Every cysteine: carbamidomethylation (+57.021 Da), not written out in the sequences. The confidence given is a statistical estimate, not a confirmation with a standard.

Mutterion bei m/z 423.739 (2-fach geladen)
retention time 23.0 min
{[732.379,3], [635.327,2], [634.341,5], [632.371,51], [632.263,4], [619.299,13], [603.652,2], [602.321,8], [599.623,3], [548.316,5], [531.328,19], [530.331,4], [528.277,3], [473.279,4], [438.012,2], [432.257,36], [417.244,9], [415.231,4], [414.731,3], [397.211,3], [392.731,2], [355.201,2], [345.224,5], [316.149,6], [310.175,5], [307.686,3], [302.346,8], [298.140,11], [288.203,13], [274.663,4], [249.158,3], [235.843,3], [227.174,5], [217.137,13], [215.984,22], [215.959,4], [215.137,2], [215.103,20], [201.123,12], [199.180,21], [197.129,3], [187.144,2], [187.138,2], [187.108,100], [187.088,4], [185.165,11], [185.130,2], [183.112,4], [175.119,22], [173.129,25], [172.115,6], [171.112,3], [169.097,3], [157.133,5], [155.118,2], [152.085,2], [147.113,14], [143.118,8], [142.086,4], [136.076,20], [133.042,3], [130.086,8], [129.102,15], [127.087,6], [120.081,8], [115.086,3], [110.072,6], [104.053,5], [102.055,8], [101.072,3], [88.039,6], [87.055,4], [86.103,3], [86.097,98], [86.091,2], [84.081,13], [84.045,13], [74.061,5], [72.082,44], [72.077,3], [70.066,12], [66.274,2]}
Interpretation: DVTVSGLR (prob. 99%)
Mods: none | Chemical formula: C35H63N11O13 | Monoisotopic mass: 845.4607 Da | Intensity explained: 58% | Neutral mass: 845.463 Da | Residues whose order the peaks leave open: D1-V2
Marked peaks:
mz,ion
72.082,immonium V
74.061,immonium T
86.097,immonium L/I
88.039,a1+
143.118,int GL-CO
171.112,int GL
173.129,int VT-CO
175.119,y1+
183.112,int VT-H2O
187.108,a2+
201.123,int VT
215.103,b2+
288.203,y2+
298.140,b3-H2O+
307.686,y6-H2O++
316.149,b3+
345.224,y3+
397.211,b4-H2O+
414.731,precursor-H2O++
432.257,y4+
531.328,y5+
632.371,y6+

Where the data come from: Taxon: Giardia duodenalis assemblage B. The study tests how stable transfection with a plasmid expressing a foreign gene (E. coli glucuronidase A, GusA, with a puromycin resistance marker) changes the whole proteome of Giardia lamblia WBC6 trophozoites. Untransfected and GusA-transfected trophozoites were compared by label-free shotgun proteomics with three biological replicates each and three repeat injections. The sample: strain: WBC6; material: trophozoites; genotype: wild type (untransfected); medium: modified TYI-S-33. Protein digestion was performed with trypsin. Peptides were fragmented with HCD and the spectra were recorded on Q Exactive HF.